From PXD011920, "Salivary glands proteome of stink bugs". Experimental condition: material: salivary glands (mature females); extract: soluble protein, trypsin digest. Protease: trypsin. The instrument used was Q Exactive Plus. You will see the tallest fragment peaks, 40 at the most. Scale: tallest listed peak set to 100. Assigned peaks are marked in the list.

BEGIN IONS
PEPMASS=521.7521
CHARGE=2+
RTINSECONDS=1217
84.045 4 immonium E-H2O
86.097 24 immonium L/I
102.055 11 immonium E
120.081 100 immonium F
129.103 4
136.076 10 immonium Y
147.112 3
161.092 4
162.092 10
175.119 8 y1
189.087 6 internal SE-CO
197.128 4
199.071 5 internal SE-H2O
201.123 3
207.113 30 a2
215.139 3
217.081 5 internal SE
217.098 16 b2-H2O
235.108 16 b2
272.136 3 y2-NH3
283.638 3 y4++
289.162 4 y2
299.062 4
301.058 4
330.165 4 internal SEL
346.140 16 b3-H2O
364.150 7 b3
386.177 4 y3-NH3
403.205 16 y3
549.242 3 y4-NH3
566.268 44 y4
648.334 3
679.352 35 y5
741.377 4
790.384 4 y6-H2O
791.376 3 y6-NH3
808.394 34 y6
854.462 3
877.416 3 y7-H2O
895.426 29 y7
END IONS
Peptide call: FSELYNNR
How sure: 0.99
Calculated mass: 1041.4880 Da
Explained intensity: 90%
Bonds covered: 7 of 7
Neutral mass: 1041.490 Da